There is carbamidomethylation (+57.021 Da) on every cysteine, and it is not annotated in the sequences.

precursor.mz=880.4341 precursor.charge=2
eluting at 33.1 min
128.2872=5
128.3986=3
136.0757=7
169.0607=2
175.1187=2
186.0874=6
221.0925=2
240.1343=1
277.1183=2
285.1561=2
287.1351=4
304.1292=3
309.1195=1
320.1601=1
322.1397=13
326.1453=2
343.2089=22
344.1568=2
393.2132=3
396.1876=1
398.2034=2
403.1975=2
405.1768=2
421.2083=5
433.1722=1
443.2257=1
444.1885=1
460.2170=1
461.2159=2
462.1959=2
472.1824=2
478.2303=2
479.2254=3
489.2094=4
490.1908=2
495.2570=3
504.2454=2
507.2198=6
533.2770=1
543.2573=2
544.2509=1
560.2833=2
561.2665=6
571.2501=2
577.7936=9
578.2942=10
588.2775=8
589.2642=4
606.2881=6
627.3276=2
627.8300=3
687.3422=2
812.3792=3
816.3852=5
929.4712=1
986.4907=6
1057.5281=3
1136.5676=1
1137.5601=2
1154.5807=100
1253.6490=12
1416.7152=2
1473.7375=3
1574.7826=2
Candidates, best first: {"GQTGYVPAGIEQTDPAR": "99%"}
Formula: C75H118N22O27; Error: -0.0 ppm; Share of listed intensity explained: 82%; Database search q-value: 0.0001; Measured neutral mass: 1758.854 Da; Stretches of unproven order: G1-Q2, Q12-D14, P15-A16
Peak identities: 1154.58: y11, 343.21: y3, 322.14: internal TGY, 1253.65: y12, 578.29: a6, 577.79: y11++, 588.28: b6-H2O, 136.08: immonium Y, 606.29: b6, 186.09: b2, 507.22: b5, 986.49: y9, 421.21: internal TGYV, 816.39: y7, 589.26: b6-NH3, 489.21: b5-H2O, 287.14: b3, 479.23: a5, 1473.74: y14, 1057.53: y10, 304.13: internal TGY-H2O, 627.83: y12++ isotope, 627.33: y12++, 169.06: b2-NH3, 687.34: y6, 1574.78: y15, 490.19: b5-NH3, 326.15: b4-H2O, 1416.72: y13, 175.12: y1, 221.09: internal GY, 344.16: b4, 1137.56: y11-NH3, 320.16: internal GYV, 1136.57: y11-H2O, 929.47: y8

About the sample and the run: The proteins had been digested by trypsin. The instrument in this experiment was Orbitrap Exploris 480; ions were fragmented by HCD.